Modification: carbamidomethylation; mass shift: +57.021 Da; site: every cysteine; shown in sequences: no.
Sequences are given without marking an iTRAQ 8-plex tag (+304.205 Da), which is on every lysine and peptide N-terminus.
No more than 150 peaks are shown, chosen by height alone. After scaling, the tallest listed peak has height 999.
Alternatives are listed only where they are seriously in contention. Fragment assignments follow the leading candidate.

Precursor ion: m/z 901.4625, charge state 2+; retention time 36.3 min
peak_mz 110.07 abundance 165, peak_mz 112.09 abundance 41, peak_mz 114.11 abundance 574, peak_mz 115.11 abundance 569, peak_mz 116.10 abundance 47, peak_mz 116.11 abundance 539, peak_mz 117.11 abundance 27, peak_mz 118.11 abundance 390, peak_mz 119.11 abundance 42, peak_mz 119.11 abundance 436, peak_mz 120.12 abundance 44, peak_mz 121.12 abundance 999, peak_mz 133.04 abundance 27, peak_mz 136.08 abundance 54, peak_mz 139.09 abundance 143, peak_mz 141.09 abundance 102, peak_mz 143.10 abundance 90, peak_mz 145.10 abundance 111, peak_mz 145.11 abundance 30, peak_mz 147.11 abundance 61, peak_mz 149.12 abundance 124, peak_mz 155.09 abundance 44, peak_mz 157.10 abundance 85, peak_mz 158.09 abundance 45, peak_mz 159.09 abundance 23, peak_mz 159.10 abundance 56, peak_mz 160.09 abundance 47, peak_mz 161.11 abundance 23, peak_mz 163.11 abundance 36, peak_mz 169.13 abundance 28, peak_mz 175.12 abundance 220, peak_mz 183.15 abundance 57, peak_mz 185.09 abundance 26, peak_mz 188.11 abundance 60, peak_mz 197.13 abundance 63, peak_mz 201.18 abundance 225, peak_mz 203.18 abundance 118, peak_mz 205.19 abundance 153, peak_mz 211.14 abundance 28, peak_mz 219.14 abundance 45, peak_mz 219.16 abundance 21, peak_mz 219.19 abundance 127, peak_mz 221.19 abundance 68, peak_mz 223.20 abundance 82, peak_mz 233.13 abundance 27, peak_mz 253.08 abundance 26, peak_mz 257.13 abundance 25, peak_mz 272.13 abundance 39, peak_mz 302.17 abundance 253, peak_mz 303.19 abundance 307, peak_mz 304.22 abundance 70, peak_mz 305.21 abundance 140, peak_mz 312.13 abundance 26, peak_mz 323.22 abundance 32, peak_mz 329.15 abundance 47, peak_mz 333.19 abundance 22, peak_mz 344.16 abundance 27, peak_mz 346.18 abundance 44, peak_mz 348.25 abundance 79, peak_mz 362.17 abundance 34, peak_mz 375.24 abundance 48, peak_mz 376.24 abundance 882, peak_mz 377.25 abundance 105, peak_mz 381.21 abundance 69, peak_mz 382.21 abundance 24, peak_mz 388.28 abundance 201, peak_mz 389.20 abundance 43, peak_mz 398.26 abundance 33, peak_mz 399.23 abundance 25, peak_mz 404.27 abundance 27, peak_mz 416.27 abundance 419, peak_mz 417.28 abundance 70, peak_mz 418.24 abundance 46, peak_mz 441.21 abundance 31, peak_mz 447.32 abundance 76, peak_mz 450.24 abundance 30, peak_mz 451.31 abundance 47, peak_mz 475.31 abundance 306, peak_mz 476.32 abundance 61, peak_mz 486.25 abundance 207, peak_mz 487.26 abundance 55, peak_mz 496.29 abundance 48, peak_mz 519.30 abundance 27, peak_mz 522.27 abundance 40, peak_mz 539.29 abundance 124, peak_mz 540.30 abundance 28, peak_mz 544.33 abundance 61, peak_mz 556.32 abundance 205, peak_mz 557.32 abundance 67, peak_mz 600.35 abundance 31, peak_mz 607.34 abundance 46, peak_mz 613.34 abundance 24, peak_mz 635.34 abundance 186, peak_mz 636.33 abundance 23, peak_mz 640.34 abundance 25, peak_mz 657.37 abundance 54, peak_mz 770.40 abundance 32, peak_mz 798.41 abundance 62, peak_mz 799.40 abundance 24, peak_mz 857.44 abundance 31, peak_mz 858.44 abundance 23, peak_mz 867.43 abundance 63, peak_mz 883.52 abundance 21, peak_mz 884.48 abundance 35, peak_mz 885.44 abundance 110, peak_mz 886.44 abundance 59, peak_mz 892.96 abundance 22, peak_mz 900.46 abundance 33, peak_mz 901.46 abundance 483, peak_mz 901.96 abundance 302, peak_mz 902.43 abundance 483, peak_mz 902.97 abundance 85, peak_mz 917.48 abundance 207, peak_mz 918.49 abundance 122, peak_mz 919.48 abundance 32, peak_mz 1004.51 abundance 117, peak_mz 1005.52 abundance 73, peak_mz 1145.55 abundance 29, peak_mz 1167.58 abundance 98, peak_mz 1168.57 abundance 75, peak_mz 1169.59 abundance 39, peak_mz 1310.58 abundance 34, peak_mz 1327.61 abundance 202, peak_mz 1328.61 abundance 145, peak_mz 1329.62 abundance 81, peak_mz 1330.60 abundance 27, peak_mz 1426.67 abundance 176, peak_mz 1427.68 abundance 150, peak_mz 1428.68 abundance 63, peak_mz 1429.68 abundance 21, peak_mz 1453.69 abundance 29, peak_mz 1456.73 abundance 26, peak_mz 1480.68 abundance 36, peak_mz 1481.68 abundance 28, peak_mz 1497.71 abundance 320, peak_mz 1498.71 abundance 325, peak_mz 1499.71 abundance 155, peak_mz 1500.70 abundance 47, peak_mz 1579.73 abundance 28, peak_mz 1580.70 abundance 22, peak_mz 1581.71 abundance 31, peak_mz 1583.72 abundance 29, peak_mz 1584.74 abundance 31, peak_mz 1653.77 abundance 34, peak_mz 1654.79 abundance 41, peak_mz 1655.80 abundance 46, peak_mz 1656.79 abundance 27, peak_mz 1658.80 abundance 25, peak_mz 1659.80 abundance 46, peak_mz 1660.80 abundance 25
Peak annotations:
175.12,y1
346.18,y3
556.32,y5
657.37,y6
917.48,y8
1004.51,y9
1167.58,y10
1327.61,y11
1426.67,y12
376.24,b1
475.31,b2
635.34,b3
798.41,b4
885.44,b5
1145.55,b7
1456.73,b10
158.09,y1-NH3
272.13,y2-NH3
329.15,y3-NH3
539.29,y5-NH3
640.34,y6-NH3
450.24,y8-H2O^2+
1310.58,y11-NH3
867.43,b5-H2O
348.25,a1
447.32,a2
607.34,a3
857.44,a5
892.96,p-NH3^2+
901.46,p^2+
344.16,int(PYT-H2O)
362.17,int(PYT)
382.21,int(PIGN)
112.09,imm(R-NH3)
133.04,imm(C(cam))
136.08,imm(Y)
114.11,reporter
115.11,reporter
116.11,reporter
117.11,reporter
118.11,reporter
119.11,reporter
119.11,reporter
120.12,reporter
121.12,reporter
377.25,b1 iso1
476.32,b2 iso1
540.30,y5-NH3 iso1
557.32,y5 iso1
858.44,a5 iso1
886.44,b5 iso1
901.96,p^2+ iso1
918.49,y8 iso1
919.48,y8 iso2
1005.52,y9 iso1
1328.61,y11 iso1
1329.62,y11 iso2
1427.68,y12 iso1
1428.68,y12 iso2
1429.68,y12 iso3
Call: AVCYSPYTPIGNR 99%
PTMs: only the fixed ones
Molecular formula: C73[13C]7H124N21[15N]O23S
Matched intensity: 57%
Bonds covered: 9 of 12
Observed mass: 1800.910 Da
Order not shown by the fragments: P6-Y7, P9-I10, G11-N12

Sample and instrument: The origin of the sample is Penaeus vannamei. Recorded for this sample: material: hepatopancreas; treatment: white spot syndrome virus infection; time: 12 h post infection. Proteins were proteolysed with trypsin. Instrument for these spectra: Q Exactive HF.